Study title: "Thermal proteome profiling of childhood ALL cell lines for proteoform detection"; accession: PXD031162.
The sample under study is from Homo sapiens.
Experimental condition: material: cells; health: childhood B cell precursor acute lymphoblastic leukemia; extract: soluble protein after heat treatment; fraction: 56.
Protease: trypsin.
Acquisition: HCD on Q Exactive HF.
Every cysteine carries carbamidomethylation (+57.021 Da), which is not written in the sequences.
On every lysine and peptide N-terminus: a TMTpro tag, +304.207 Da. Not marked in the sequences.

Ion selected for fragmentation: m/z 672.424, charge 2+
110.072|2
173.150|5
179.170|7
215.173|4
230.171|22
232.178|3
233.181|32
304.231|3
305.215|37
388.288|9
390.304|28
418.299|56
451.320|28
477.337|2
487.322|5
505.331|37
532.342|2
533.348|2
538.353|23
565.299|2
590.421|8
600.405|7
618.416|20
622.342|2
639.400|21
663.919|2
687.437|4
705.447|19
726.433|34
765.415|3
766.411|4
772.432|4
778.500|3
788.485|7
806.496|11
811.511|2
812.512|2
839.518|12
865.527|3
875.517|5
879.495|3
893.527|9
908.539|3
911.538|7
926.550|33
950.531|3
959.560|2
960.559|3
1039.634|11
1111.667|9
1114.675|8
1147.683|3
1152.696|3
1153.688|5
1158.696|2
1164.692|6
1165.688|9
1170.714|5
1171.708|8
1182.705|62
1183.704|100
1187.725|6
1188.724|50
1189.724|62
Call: LSLSTSK
How sure: 0.99
Chemical formula: C47[13C]14H108N10[15N]4O18 | Bond coverage: 6 of 6 | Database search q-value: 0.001 | Observed mass: 1342.833 Da
Identified fragments: 418.299 b1+, 305.215 tag ion, 505.331 b2+, 726.433 y4+, 926.550 y6+, 451.320 y1+, 390.304 a1+, 538.353 y2+, 639.400 y3+, 618.416 b3+, 705.447 b4+, 839.518 y5+, 806.496 b5+, 893.527 b6+, 590.421 a3+, 600.405 b3-H2O+, 788.485 b5-H2O+, 875.517 b6-H2O+, 487.322 b2-H2O+, 687.437 b4-H2O+, 865.527 a6+, 778.500 a5+, 908.539 y6-H2O+, 477.337 a2+